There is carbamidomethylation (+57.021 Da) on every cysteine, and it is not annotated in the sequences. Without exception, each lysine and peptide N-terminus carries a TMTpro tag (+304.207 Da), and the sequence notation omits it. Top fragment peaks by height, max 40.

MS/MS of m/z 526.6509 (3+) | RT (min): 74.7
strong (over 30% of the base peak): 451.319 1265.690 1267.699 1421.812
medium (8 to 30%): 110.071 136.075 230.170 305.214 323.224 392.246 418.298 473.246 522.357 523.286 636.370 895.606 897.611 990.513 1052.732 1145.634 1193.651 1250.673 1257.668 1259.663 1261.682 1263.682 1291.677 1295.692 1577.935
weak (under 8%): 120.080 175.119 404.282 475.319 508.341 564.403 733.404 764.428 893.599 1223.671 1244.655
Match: VTTVTEIGK with a sodium ion in place of a proton (+21.982 Da) (unlocalised) [very low]
What each peak is:
451.319 y1
508.341 y2
404.282 b1
1577.935 parent
305.214 cleaved tag

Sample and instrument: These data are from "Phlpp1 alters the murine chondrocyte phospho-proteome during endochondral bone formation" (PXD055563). Sample from Mus musculus. Sample details: material: chondrocytes; extract: total protein (unenriched); fraction: 09. The proteins were cleaved with trypsin. The data come from Orbitrap Fusion Lumos.